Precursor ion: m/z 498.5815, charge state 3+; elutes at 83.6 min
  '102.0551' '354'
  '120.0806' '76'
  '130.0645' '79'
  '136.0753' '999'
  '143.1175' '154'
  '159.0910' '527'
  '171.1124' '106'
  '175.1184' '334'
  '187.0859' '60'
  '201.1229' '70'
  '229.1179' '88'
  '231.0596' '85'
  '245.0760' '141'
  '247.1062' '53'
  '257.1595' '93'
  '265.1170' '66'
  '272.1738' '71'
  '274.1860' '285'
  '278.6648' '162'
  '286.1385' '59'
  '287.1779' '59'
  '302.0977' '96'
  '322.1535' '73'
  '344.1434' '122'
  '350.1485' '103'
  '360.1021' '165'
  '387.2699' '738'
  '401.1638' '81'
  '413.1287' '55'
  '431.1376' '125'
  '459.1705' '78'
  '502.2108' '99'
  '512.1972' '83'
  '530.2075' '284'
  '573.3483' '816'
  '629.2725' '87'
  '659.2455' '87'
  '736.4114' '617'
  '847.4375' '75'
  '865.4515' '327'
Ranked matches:
#1 VADDEVEYWIVR (prob. 99%)
Modifications: none
Formula: C68H100N16O22
Theoretical neutral mass: 1492.7198 Da
Explained intensity: 93%
Bonds covered: 10 of 11
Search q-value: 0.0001
Observed mass: 1492.723 Da
Order taken from the database: V1-A2
Marked peaks:
m/z 175.1184: y1
m/z 274.1860: y2
m/z 387.2699: y3
m/z 573.3483: y4
m/z 287.1779: y4²⁺
m/z 736.4114: y5
m/z 865.4515: y6
m/z 171.1124: b2
m/z 286.1385: b3
m/z 401.1638: b4
m/z 530.2075: b5
m/z 629.2725: b6
m/z 257.1595: y2-NH3
m/z 278.6648: y4-NH3²⁺
m/z 847.4375: y6-H2O
m/z 512.1972: b5-H2O
m/z 143.1175: a2
m/z 502.2108: a5
m/z 201.1229: EV-CO internal
m/z 229.1179: EV internal
m/z 231.0596: DD internal
m/z 245.0760: DE internal
m/z 302.0977: ADD internal
m/z 322.1535: YW-CO internal
m/z 344.1434: DEV internal
m/z 350.1485: YW internal
m/z 360.1021: DDE internal
m/z 431.1376: ADDE internal
m/z 459.1705: DDEV internal
m/z 102.0551: imm E
m/z 136.0753: imm Y
m/z 159.0910: imm W

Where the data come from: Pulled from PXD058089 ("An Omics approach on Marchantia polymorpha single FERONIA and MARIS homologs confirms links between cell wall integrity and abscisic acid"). Material from Marchantia polymorpha was analysed. Sample details: run type: fraction series; material: thallus with rhizoids; pooled conditions: Tak-1, Tak-2, Mpfer-1, Mpmri-1; extract: strong cation exchange fractionation; fraction: SCX fraction 6. The protease here was trypsin. For these measurements the instrument was Q Exactive Plus and fragmentation was done by HCD.